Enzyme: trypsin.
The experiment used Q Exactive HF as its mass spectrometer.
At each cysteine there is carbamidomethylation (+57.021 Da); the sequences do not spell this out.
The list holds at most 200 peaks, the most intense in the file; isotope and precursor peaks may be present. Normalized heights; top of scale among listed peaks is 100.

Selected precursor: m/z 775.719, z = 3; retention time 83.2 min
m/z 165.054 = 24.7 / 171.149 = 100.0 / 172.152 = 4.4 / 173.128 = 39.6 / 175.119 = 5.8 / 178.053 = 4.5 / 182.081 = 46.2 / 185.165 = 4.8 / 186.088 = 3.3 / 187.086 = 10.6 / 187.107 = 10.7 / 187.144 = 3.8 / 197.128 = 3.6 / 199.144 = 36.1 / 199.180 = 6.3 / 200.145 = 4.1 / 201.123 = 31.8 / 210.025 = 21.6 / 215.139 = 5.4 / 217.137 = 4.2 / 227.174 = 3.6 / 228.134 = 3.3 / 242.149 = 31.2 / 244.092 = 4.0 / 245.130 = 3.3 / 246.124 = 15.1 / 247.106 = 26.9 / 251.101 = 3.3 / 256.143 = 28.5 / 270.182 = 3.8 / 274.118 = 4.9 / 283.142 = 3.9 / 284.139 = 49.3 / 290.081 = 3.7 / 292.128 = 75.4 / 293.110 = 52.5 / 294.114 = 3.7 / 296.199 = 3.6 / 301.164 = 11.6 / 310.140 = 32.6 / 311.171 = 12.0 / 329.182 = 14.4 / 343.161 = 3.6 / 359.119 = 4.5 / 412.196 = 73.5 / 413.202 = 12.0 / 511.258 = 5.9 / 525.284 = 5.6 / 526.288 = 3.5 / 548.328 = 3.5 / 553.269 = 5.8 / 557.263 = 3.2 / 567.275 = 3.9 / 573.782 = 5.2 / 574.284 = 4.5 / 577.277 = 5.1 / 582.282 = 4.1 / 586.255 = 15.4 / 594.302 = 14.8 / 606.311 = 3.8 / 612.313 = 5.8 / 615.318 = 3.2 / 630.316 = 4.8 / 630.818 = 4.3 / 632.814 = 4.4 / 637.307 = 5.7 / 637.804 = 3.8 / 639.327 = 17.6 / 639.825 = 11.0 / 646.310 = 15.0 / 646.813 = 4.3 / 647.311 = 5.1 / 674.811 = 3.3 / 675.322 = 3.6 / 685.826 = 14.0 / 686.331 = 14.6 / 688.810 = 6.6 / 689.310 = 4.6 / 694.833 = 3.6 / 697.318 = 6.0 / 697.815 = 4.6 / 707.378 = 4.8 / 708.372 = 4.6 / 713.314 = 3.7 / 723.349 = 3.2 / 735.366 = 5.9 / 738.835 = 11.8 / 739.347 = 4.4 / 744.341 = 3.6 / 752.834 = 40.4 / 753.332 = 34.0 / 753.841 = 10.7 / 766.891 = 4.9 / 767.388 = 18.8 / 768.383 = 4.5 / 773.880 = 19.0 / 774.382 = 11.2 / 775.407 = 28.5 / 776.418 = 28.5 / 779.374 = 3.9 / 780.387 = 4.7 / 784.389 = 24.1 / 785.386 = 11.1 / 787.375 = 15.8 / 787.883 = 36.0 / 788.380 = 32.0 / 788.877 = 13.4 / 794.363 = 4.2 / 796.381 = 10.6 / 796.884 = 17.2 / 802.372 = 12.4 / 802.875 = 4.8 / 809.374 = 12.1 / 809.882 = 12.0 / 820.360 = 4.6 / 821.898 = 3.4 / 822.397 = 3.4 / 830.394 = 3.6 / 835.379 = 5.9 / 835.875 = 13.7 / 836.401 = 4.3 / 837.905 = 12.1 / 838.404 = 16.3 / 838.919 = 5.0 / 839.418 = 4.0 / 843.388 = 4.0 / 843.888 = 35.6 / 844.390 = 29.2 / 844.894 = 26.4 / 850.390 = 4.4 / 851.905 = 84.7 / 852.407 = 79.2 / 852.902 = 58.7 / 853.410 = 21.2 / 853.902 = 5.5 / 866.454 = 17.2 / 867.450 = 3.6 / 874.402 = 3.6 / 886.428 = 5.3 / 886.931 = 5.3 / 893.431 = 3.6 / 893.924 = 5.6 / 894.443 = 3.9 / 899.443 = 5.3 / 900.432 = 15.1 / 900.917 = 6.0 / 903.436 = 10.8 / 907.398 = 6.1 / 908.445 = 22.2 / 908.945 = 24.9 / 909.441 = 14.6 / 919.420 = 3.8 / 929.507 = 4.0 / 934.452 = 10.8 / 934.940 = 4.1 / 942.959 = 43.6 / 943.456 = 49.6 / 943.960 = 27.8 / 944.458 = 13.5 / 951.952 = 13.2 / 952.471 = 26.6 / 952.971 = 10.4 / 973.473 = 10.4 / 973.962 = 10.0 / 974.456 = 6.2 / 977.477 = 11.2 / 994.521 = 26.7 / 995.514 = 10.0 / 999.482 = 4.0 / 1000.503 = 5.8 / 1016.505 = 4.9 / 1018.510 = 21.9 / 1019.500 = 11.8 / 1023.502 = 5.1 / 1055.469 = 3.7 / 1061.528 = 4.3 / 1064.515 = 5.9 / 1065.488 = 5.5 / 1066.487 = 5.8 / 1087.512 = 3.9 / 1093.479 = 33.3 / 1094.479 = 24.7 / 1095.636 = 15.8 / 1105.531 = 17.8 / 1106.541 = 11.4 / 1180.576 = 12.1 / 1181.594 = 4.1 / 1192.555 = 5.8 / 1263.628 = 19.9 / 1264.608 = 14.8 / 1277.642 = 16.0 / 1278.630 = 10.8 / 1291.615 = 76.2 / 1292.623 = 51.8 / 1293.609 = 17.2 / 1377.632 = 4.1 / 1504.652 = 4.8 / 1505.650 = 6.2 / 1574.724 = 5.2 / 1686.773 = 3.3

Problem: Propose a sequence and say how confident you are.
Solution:
1) VVGGEDARPHSWPWQISLQY (99%)

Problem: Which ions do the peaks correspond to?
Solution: 171.149 [a2], 172.152 [a2 M+1], 182.081 [y1], 199.144 [b2], 244.092 [int GGE], 292.128 [y2-H2O], 293.110 [y2-NH3], 294.114 [y2-NH3 M+1], 310.140 [y2], 311.171 [int QIS-H2O], 329.182 [int QIS], 343.161 [int VGGE], 359.119 [int GGED], 412.196 [int PWQ], 413.202 [int PWQ M+1], 525.284 [int PWQI], 526.288 [int PWQI M+1], 553.269 [b11(2+)], 557.263 [b6], 606.311 [y5-NH3], 612.313 [int PWQIS], 637.307 [b12-H2O(2+)], 637.804 [b12-H2O(2+) M+1], 646.310 [b12(2+)], 646.813 [b12(2+) M+1], 647.311 [b12(2+) M+2], 685.826 [b13-H2O(2+)], 686.331 [b13-NH3(2+)], 694.833 [b13(2+)], 779.374 [b14-NH3(2+)], 784.389 [b8], 785.386 [b8 M+1], 787.883 [b14(2+)], 788.380 [b14(2+) M+1], 788.877 [b14(2+) M+2], 843.388 [b15-NH3(2+)], 851.905 [b15(2+)], 852.407 [b15(2+) M+1], 852.902 [b15(2+) M+2], 853.410 [b15(2+) M+3], 899.443 [b16-H2O(2+)], 908.445 [b16(2+)], 908.945 [b16(2+) M+1], 909.441 [b16(2+) M+2], 942.959 [b17-H2O(2+)], 943.456 [b17-H2O(2+) M+1], 943.960 [b17-H2O(2+) M+2], 944.458 [b17-H2O(2+) M+3], 951.952 [b17(2+)], 999.482 [b18-H2O(2+)], 1000.503 [b10-H2O], 1016.505 [y8-H2O], 1018.510 [b10], 1055.469 [y18-NH3(2+)], 1087.512 [b11-H2O], 1105.531 [b11], 1106.541 [b11 M+1], 1291.615 [b12], 1292.623 [b12 M+1], 1574.724 [b14]

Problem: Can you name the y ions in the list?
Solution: y1 and y2.